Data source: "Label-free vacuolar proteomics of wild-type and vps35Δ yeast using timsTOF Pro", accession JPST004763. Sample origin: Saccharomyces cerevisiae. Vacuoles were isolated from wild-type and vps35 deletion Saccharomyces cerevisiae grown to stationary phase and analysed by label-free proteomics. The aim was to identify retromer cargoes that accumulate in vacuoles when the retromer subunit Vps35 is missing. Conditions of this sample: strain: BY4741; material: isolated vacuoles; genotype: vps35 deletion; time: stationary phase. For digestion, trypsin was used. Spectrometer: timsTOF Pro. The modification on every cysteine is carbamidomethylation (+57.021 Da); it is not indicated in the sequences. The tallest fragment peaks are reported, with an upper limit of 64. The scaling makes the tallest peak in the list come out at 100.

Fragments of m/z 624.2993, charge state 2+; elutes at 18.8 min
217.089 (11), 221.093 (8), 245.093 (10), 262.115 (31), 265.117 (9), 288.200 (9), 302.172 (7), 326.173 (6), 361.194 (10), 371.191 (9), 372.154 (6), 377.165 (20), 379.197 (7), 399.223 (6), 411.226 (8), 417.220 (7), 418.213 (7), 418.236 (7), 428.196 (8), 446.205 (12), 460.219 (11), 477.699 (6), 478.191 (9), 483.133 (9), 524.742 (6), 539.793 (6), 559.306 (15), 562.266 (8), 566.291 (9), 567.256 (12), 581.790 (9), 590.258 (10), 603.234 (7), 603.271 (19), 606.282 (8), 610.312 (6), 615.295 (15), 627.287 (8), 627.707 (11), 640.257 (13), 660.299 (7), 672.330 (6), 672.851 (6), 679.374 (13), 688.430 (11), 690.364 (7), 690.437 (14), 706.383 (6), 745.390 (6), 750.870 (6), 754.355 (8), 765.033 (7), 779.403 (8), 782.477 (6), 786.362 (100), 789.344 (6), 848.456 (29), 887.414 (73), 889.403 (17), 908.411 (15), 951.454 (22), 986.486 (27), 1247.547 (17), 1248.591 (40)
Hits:
1. FNVTYFVDDK	highly likely, 90%
Formula: C59H82N12O18 | Explained intensity: 36% | Cleavages seen: 4 of 9 | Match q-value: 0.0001 | Residues whose order the peaks leave open: F1-N2, Y5-V7, D8-K10
Annotation: 377.17: y3; 786.36: y6; 887.41: y7; 986.49: y8; 262.12: b2; 361.19: b3; 606.28: y5-17; 245.09: b2-17; 754.36: b6-18; 615.30: precursor-18^2